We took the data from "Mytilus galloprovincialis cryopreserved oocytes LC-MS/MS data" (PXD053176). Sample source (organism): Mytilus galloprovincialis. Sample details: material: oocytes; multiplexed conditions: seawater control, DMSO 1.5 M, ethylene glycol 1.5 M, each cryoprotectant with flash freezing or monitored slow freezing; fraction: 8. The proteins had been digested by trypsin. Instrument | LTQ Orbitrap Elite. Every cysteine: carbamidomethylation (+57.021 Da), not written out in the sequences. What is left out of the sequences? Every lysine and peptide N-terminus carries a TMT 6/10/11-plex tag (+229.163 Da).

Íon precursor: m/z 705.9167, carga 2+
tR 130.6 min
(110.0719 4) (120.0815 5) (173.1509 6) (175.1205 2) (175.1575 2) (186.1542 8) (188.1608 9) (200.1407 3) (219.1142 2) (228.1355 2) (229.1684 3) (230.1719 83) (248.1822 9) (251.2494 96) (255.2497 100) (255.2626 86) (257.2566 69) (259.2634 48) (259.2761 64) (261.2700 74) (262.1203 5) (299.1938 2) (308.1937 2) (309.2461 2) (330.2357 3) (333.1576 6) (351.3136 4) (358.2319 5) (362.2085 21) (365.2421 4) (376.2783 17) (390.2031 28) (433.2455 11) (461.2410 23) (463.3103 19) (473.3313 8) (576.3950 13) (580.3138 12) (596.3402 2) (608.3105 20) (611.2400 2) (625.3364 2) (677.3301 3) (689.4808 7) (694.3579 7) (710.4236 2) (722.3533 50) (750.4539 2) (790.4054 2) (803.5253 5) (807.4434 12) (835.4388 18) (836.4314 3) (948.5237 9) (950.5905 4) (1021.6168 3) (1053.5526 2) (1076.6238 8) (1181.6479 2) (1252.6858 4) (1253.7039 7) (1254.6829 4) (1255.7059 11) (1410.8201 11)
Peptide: CAFNLLSK [99%]
Modifications: only the fixed ones
Chemical formula: C58[13C]8H109N13[15N]2O16S
Mass error: +5.8 ppm
Matched intensity: 36%
Bonds covered: 7 of 7
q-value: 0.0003
Protein: Epidermal growth factor receptor kinase substrate 8 (MGAL_10B049922, A0A8B6GM96)
Position in protein: 307-314
Taxon: Mytilus galloprovincialis
Neutral mass: 1409.819 Da
Stretches of unproven order: none
Assignments: 120.0815 F immonium, 230.1719 tag ion, 333.1576 AFN internal, 362.2085 a1, 376.2783 y1, 390.2031 b1, 433.2455 a2, 461.2410 b2, 463.3103 y2, 576.3950 y3, 580.3138 a3, 608.3105 b3, 689.4808 y4, 694.3579 a4, 722.3533 b4, 803.5253 y5, 807.4434 a5, 835.4388 b5, 948.5237 b6, 950.5905 y6, 1410.8201 precursor